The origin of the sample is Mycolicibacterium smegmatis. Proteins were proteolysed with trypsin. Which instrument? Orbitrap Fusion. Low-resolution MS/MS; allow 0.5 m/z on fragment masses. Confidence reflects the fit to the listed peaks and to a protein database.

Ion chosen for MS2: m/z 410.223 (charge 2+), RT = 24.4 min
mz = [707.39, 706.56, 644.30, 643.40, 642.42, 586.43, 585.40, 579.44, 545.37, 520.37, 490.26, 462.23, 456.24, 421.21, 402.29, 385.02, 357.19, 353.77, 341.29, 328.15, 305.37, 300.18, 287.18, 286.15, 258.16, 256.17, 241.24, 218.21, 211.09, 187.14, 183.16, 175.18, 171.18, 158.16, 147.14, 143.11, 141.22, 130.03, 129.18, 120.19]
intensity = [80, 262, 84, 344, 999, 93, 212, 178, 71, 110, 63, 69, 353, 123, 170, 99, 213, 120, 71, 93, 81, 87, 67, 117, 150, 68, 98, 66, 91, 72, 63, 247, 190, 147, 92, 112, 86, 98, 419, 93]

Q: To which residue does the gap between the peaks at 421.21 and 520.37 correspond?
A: The distance between the peaks is 99.16, which fits the residue mass of valine (V), 99.07.

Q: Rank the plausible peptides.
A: IGEVVM[Oxidation]R (confidence 99%)

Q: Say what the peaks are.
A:
a2	143.11
y1-NH3	158.16
b2	171.18
y1	175.18
b3	300.18
y6++	353.77
y3	421.21
y4	520.37
y6	706.56
y6 isotope	707.39

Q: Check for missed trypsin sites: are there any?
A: No missed sites.